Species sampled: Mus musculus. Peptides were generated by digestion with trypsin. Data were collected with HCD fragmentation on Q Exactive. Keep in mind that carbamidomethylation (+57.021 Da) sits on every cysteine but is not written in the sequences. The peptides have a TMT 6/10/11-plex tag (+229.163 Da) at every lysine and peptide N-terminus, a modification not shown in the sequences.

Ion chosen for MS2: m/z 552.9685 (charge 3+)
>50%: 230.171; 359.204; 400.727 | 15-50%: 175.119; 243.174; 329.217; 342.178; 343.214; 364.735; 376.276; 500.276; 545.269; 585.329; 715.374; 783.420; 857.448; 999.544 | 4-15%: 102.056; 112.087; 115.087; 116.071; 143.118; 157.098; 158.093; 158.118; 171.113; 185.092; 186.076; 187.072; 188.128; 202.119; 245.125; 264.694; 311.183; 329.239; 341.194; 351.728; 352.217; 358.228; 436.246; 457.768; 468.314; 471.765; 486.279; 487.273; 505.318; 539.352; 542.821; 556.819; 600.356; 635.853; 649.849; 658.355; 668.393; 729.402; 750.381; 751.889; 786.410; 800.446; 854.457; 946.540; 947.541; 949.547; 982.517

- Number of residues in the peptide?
  Residues: 14.

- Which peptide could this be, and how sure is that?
  1. VRAEN[Deamidated]AAGIGEPSR	confident, 99%

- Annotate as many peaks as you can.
  175.119 y1
359.204 y3
545.269 y5
658.355 y6
715.374 y7
786.410 y8
857.448 y9
329.239 b1
243.174 b2(2+)
343.214 b4(2+)
800.446 b5
400.727 b5(2+)
436.246 b6(2+)
471.765 b7(2+)
999.544 b8
500.276 b8(2+)
556.819 b9(2+)
585.329 b10(2+)
649.849 b11(2+)
158.093 y1-17
245.125 y2-17
341.194 y3-18
342.178 y3-17
468.314 b2-17
539.352 b3-17
668.393 b4-17
783.420 b5-17
854.457 b6-17
982.517 b8-17
143.118 GI-28 internal
157.098 PS-28 internal
171.113 GI internal
185.092 PS internal
187.072 N[Deamidated]A internal
102.056 imm. E
112.087 imm. R-17
230.171 whole tag

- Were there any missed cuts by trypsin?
  1 (after R2).

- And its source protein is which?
  Titin (Ttn, A2ASS6), residues 16443 to 16456.